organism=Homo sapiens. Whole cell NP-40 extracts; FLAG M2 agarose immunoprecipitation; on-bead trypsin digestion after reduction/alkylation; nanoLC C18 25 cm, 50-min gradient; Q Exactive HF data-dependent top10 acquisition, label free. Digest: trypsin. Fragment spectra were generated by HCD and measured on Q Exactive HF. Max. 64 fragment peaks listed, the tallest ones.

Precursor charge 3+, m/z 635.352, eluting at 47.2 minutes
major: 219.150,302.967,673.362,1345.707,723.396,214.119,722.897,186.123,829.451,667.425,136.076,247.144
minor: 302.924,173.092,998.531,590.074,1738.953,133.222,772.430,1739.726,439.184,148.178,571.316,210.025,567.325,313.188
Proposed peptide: FVNVVPTFGKKKGPNANS
Probability: 0.60
Other possibilities: anything else [0.40]
Annotation:
mz,ion
186.12,internal-GK
214.12,internal-VN
219.15,a2
247.14,b2
313.19,internal-VNV
673.36,y13^2
722.90,y14^2
723.40,y14^2+i
772.43,y15^2
829.45,y16^2
1345.71,y13
1738.95,y17-18